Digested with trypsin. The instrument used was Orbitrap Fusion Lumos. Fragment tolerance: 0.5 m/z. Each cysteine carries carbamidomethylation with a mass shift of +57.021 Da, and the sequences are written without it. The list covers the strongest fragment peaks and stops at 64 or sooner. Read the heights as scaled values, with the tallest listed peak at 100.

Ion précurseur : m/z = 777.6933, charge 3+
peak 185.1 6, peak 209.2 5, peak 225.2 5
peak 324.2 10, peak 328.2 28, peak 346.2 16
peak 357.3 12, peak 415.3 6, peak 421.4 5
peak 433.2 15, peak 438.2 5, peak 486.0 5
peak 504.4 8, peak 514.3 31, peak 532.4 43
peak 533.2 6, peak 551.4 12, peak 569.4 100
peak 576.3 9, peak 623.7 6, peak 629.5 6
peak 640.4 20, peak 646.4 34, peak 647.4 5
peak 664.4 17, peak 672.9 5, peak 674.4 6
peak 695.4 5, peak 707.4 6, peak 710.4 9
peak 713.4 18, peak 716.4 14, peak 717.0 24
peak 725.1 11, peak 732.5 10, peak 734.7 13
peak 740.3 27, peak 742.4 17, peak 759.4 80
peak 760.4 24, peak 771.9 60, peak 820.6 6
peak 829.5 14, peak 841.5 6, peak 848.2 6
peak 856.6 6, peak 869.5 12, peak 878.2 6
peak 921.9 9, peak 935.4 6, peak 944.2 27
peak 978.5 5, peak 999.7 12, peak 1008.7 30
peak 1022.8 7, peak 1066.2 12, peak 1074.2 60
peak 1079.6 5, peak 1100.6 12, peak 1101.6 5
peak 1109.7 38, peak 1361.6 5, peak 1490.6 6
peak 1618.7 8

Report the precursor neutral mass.
Taking the proton mass 1.00728 off the m/z and then multiplying by 3 gives 2330.058 Da.

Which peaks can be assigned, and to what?
576.3  y5
713.4  y6 +H
357.3  y6++
841.5  y7 +K
421.4  y7++
486.0  y8++ +E
829.5  y14++
944.2  y16++ +ND
1008.7  y17++ +E
1074.2  y18++ +M
716.4  y18+++
1109.7  y19++ +A
740.3  y19+++
185.1  b2 +IA
674.4  b6
1361.6  b12
1490.6  b13 +E
1618.7  b14 +K
921.9  b16++ +HS
695.4  y6-H2O
820.6  y14-H2O++
999.7  y17-H2O++
1100.6  y19-H2O++
869.5  b15-H2O++
646.4  a6

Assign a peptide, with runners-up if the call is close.
* IAMENDDGRTEEEKHSSVQR (confidence 0.99)